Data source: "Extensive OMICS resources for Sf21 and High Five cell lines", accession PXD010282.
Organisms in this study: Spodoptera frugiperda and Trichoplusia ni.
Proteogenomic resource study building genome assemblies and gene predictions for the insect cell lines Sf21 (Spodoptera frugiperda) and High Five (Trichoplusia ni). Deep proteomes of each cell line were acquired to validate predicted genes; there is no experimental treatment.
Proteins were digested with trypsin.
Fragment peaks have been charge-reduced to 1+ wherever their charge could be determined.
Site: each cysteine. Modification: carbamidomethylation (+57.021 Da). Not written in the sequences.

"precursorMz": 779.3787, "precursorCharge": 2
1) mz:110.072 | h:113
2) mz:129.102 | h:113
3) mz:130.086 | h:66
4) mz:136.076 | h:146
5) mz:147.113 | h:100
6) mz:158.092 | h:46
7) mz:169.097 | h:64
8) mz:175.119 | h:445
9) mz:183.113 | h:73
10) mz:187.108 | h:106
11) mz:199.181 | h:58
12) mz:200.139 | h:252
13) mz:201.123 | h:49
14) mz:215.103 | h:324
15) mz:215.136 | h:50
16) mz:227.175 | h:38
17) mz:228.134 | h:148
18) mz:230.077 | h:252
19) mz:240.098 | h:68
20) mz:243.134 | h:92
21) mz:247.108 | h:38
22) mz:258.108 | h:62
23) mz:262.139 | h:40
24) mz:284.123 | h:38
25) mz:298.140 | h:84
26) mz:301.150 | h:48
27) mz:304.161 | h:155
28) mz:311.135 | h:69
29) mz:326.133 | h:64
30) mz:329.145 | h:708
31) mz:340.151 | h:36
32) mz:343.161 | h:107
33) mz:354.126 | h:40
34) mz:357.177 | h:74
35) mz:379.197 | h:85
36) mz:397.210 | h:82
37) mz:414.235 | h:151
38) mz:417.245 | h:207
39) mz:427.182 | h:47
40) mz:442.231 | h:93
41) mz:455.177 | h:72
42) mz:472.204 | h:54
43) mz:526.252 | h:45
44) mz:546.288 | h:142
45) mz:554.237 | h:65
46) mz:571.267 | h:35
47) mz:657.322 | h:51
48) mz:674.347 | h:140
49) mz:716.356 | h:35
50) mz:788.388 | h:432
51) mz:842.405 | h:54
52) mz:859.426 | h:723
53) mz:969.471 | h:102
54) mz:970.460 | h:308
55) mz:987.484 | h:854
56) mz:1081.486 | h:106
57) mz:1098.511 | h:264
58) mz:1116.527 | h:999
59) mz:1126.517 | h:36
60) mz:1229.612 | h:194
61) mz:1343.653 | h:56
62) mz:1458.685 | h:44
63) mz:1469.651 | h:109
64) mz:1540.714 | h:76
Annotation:
158.092 → y1-NH3
175.119 → y1
187.108 → a2
200.139 → NL-CO internal
215.103 → b2
228.134 → NL internal
230.077 → DN internal
240.098 → EQ-H2O internal
243.134 → LE internal
258.108 → EQ internal
301.150 → a3
304.161 → y2
311.135 → b3-H2O
329.145 → b3
343.161 → DNL internal
357.177 → NLE internal
414.235 → a4
417.245 → y3
442.231 → b4
472.204 → DNLE internal
546.288 → y4
571.267 → b5
657.322 → y5-NH3
674.347 → y5
788.388 → y6
842.405 → y7-NH3
859.426 → y7
969.471 → y8-H2O
970.460 → y8-NH3
987.484 → y8
1098.511 → y9-H2O
1116.527 → y9
1229.612 → y10
1343.653 → y11
1458.685 → y12
Leading candidate: VDNLEQANQELER, probability 0.99
Mods: none; Elemental formula: C63H104N20O26; Theoretical neutral mass: 1556.7431 Da; Observed mass: 1556.743 Da